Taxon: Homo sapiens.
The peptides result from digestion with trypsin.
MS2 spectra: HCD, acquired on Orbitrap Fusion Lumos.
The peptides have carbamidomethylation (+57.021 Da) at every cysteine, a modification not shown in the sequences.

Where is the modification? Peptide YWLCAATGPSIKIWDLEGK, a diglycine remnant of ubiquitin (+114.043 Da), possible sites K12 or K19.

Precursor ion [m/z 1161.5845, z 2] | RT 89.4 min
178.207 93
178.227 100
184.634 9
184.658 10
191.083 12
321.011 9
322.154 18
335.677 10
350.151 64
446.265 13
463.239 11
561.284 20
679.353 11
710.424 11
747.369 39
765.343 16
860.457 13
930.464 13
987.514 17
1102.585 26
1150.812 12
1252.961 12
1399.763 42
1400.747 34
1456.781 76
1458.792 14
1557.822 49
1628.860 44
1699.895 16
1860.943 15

Ion evidence (y5 at 561.284, y6 at 747.369 and y7 at 860.457) fits K12, not K19. The modification is assigned to K12: YWLCAATGPSIK(gg)IWDLEGK.

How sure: almost certain
Annotated peaks: y12 1456.781, b2 350.151, y13 1557.822, y14 1628.860, y11 1399.763, y6 747.369, y8 1102.585, y5 561.284, a2 322.154, b6 765.343, y15 1699.895, y7 860.457, y4 446.265, y16++ 930.464, b3 463.239